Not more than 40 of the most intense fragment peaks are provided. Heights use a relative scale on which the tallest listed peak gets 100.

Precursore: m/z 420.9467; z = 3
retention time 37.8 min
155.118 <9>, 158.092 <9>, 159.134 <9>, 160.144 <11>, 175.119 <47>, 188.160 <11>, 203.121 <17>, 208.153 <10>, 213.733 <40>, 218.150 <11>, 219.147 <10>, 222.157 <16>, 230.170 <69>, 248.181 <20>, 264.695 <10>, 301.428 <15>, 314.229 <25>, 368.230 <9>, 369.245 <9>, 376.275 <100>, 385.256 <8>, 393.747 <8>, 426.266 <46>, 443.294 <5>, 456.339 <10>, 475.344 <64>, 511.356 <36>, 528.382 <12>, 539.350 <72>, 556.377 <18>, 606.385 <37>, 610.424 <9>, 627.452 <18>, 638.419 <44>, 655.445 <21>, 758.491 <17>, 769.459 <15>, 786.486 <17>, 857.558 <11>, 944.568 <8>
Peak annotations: y1 (376.275) | y2 (475.344) | y3 (606.385) | b2 (443.294) | b3 (556.377) | b4 (655.445) | b5 (786.486) | b5^2 (393.747) | b2-NH3 (426.266) | b3-NH3 (539.350) | b4-NH3 (638.419) | b5-NH3 (769.459) | a3 (528.382) | a4 (627.452) | a5 (758.491) | cleaved tag (230.170)
Sequence: (+229.16)-RGLVMVK(+229.16) - firm, 99%
Modifications: a TMT 6/10/11-plex tag on the N-terminus and a TMT 6/10/11-plex tag on K7
Monoisotopic mass: 1259.8153 Da
Error: +2.3 ppm
Explained intensity: 60%
Cleavages seen: 5 of 6
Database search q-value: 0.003
Species: Mus musculus
Observed mass: 1259.818 Da

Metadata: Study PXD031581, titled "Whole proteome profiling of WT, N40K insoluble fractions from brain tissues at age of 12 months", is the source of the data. In terms of species, the sample is from Mus musculus. Recorded for this sample: run type: fraction series; material: hippocampus; time: 12 months of age; extract: RIPA-insoluble fraction (8 M urea, 2% SDS); tmt mix: wild type and N40K transgenic; fraction: 32. Protease used: trypsin. Instrument and fragmentation method: Q Exactive HF, HCD.